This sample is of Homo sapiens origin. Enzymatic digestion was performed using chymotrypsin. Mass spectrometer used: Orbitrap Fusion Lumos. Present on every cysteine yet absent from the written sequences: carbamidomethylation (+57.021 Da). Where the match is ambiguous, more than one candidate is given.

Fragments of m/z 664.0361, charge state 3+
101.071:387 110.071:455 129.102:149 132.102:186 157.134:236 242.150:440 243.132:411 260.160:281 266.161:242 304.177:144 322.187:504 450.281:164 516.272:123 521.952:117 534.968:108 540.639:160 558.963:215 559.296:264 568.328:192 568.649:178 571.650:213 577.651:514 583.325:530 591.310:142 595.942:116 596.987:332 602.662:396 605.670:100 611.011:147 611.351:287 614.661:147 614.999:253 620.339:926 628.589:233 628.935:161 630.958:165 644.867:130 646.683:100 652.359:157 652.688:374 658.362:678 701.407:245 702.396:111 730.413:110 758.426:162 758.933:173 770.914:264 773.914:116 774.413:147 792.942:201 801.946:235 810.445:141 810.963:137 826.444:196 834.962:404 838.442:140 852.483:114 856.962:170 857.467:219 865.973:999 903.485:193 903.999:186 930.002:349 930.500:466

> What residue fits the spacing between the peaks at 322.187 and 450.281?
The two peaks differ by 128.094; this matches lysine (K), residue mass 128.095.

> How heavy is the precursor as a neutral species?
The neutral mass is 1989.086 Da, from (m/z − 1.00728) × 3.

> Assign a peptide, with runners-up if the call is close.
ALHKTTKSQRHLGGSQQL
How sure: 0.99

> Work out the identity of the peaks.
865.97 (b16^2); 658.36 (parent-NH3^3); 322.19 (b3); 930.50 (b17^2+i); 110.07 (H immonium); 242.15 (y2-H2O); 243.13 (y2-NH3); 834.96 (y15^2); 602.66 (y16^3); 101.07 (Q immonium); 930.00 (b17^2); 260.16 (y2); 770.91 (y14^2); 701.41 (b12^2); 266.16 (internal HK); 157.13 (a2); 801.95 (b15^2); 857.47 (b16-NH3^2); 792.94 (b15-H2O^2); 826.44 (y15-NH3^2); 903.49 (y16^2); 132.10 (y1); 758.93 (b14^2+i); 856.96 (b16-H2O^2); 450.28 (b4); 758.43 (b14^2); 304.18 (b3-H2O); 644.87 (b11^2)